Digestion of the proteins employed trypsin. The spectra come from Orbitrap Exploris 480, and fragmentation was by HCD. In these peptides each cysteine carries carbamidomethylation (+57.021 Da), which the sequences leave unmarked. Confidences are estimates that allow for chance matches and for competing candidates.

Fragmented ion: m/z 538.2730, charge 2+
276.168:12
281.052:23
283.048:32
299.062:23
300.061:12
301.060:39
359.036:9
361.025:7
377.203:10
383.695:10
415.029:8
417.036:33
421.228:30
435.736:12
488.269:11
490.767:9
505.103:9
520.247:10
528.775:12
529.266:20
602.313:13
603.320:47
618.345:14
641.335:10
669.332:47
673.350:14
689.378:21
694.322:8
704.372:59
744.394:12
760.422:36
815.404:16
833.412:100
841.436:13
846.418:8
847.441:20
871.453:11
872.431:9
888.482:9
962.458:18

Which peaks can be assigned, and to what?
y2 +TR	276.168
y6	603.320
y7 +T	704.372
y8 +E	833.412
y9 +E	962.458
y8-H2O	815.404
prec-H2O++	529.266

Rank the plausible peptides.
LEETGGNVTR (0.99)
Probably co-isolated: STQAAAAVETK [z=2] - y3 377.203, y6 618.345, y8 760.422, y9 888.482